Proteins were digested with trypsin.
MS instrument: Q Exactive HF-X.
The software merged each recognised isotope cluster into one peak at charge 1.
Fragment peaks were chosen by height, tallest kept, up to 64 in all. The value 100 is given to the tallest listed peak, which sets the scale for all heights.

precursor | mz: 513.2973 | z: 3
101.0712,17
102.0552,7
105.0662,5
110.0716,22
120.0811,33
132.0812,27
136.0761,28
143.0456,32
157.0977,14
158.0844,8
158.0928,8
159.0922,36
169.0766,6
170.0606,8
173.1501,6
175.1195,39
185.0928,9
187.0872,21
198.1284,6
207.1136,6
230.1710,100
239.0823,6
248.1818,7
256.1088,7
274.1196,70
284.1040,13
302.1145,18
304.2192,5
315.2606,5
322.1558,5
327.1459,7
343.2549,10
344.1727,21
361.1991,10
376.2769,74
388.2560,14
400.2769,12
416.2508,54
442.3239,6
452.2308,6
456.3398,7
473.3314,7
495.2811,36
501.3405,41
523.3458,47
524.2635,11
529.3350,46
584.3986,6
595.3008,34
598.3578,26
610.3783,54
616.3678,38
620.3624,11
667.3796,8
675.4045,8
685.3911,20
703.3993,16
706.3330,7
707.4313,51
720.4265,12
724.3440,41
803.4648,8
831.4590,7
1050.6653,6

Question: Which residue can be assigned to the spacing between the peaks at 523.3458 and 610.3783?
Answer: Delta = 87.0325; match: serine (S) (residue mass 87.0320).

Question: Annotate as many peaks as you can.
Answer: 376.2769 = y1, 523.3458 = y2, 610.3783 = y3, 707.4313 = y4, 416.2508 = b1, 529.3350 = b2, 616.3678 = b3, 703.3993 = b4, 831.4590 = b5, 598.3578 = b3-H2O, 685.3911 = b4-H2O, 388.2560 = a1, 501.3405 = a2, 675.4045 = a4, 803.4648 = a5, 157.0977 = int(PS-CO), 185.0928 = int(PS), 101.0712 = Imm-Q, 120.0811 = Imm-F, 159.0922 = Imm-W, 230.1710 = tag ion

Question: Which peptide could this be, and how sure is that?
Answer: [+229.1629]-WLSSQPSFK[+229.1629] [near certain]

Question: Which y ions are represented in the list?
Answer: y1, y2, y3 and y4.